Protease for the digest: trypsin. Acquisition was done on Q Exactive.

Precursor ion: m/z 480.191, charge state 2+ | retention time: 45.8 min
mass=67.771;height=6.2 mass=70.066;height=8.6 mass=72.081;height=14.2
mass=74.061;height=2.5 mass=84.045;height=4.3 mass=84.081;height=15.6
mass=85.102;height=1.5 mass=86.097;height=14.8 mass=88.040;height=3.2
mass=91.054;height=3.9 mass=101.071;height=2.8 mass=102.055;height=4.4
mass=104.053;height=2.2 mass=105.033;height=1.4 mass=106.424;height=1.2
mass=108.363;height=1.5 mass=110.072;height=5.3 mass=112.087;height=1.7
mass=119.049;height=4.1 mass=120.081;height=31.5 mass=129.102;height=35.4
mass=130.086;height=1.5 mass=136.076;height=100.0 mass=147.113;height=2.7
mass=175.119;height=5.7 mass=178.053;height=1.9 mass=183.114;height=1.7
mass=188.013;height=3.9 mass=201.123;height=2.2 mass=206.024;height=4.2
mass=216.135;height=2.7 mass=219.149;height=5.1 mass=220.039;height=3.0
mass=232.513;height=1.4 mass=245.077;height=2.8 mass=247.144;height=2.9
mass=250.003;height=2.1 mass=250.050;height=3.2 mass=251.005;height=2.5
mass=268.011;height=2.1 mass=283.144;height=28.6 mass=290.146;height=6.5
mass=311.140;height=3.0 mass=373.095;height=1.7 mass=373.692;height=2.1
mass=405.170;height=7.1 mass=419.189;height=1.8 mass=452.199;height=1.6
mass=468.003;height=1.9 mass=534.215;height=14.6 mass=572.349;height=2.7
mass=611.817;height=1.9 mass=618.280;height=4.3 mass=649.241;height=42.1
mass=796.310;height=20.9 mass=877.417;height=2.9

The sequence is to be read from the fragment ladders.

The precursor's neutral mass is 958.367 Da, given m/z 480.191 and charge 2+.

y series read C-terminus first; origin at water plus a proton (19.018):
y2 290.146: +271.128 = a gap that fits D + R (order open)
y3 405.170: +115.024 = D
y4 534.215: +129.045 = E
y5 649.241: +115.026 = D
y6 796.310: +147.069 = F
Remainder from the last y ion to MH+: 163.06 = Y

Result: YFDED[271.128], incomplete where a mass is shown.

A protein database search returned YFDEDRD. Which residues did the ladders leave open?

The gap of 271.128 is RD, calculated 271.128.
Total: 958.367 Da calculated, 958.367 Da from the precursor.

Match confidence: high, 99%
What each peak is: y2 +RD = 290.146, y3 +D = 405.170, y4 +E = 534.215, y5 +D = 649.241, y6 +F = 796.310, b2 +YF = 311.140, a2 = 283.144, internal DE = 245.077, Imm-E-H2O = 84.045, Imm-D = 88.040, Imm-E = 102.055, Imm-R-NH3 = 112.087, Imm-F = 120.081, Imm-Y = 136.076